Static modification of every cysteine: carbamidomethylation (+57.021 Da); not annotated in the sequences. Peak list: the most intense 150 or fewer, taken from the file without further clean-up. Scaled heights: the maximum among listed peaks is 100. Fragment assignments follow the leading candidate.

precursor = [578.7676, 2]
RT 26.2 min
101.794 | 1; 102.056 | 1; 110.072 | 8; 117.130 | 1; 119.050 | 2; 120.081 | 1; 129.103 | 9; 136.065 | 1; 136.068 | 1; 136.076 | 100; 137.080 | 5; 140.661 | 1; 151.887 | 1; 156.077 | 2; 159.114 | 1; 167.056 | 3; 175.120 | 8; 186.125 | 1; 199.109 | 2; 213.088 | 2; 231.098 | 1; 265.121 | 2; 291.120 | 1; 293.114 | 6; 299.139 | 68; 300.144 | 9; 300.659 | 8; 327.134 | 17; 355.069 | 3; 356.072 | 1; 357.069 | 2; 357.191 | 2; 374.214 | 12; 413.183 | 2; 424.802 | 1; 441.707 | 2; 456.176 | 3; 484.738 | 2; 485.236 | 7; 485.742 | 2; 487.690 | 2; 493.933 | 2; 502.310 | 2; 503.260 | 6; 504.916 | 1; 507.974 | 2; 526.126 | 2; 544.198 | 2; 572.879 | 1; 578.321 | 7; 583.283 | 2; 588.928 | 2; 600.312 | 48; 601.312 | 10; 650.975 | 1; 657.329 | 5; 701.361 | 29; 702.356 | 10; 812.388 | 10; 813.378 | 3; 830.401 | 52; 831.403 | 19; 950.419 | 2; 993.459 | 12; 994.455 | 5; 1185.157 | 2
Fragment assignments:
175.120: y1 +R
374.214: y3 +AQ
503.260: y4 +E
600.312: y5 +P
300.659: y5^2
701.361: y6 +T
830.401: y7 +E
993.459: y8 +Y
327.134: b2 +YY
456.176: b3 +E
357.191: y3-NH3
583.283: y5-NH3
812.388: y7-H2O
813.378: y7-NH3
299.139: a2
199.109: internal-TP
213.088: internal-ET-H2O
231.098: internal-ET
265.121: internal-YE-CO
293.114: internal-YE
102.056: immonium E
136.076: immonium Y
137.080: immonium Y iso1
300.144: a2 iso1
601.312: y5 iso1
831.403: y7 iso1
994.455: y8 iso1
Best candidate: YYETPEAQR
Match probability: 0.99
Precursor mass error: +0.9 ppm; Intensity explained: 81%; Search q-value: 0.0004

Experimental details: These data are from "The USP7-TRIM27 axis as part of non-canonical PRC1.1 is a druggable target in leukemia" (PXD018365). Derived from Homo sapiens. Proteins were digested with trypsin. Setup: Q Exactive, HCD.